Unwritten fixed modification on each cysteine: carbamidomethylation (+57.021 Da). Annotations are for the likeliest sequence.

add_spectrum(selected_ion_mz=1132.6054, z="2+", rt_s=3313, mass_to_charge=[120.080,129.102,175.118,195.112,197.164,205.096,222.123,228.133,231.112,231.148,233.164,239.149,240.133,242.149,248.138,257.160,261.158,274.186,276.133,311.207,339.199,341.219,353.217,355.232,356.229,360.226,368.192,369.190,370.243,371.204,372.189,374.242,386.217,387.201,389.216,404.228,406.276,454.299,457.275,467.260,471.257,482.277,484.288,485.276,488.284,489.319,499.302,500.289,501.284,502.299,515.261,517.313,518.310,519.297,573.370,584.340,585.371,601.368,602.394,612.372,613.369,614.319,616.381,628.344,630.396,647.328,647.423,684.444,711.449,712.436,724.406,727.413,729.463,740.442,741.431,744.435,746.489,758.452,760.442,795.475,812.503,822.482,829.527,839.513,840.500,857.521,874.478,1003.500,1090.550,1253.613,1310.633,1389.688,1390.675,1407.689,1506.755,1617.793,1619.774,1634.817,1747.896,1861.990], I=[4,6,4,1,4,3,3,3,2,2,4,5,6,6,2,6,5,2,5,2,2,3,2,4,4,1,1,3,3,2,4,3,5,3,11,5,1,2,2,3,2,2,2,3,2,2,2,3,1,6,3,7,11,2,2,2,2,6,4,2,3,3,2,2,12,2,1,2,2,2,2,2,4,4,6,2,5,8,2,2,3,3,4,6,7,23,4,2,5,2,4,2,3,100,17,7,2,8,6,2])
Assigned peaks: 175.12 (y1 +R), 274.19 (y2 +V), 518.31 (y4 +LM), 760.44 (y6 +LE), 874.48 (y7 +N), 1090.55 (y9 +SE), 1253.61 (y10 +Y), 1310.63 (y11 +G), 1407.69 (y12 +P), 1506.76 (y13 +V), 1634.82 (y14 +Q), 1747.90 (y15 +L), 257.16 (b2 +KQ), 404.23 (b3 +F), 517.31 (b4 +L), 630.40 (b5 +L), 758.45 (b6 +Q), 857.52 (b7 +V), 501.28 (y4-NH3), 1389.69 (y12-H2O), 1617.79 (y14-NH3), 239.15 (b2-H2O), 240.13 (b2-NH3), 386.22 (b3-H2O), 387.20 (b3-NH3), 499.30 (b4-H2O), 500.29 (b4-NH3), 613.37 (b5-NH3), 740.44 (b6-H2O), 741.43 (b6-NH3), 839.51 (b7-H2O), 840.50 (b7-NH3), 489.32 (a4), 829.53 (a7), 228.13 (internal QV), 233.16 (internal FL-CO), 242.15 (internal LQ), 248.14 (internal QF-CO), 261.16 (internal FL), 276.13 (internal QF), 341.22 (internal LQV), 355.23 (internal LLQ), 374.24 (internal FLL), 389.22 (internal QFL), 454.30 (internal LLQV), 502.30 (internal QFLL), 120.08 (imm F)
Peptide matches:
- KQFLLQVPGYSENLELMVR (0.99)
Precursor mass error: -3.2 ppm
Matched intensity: 73%
Bond coverage: 14 of 18
Source protein: BTB/POZ domain-containing protein KCTD14 (KCTD14, Q9BQ13)
Neutral mass: 2263.196 Da
Order not fixed by the main ion series: K1-Q2, S11-E12, L14-E15, L16-M17

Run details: The specimen is from Homo sapiens. Proteolytic enzyme: trypsin. The fragmentation method was HCD.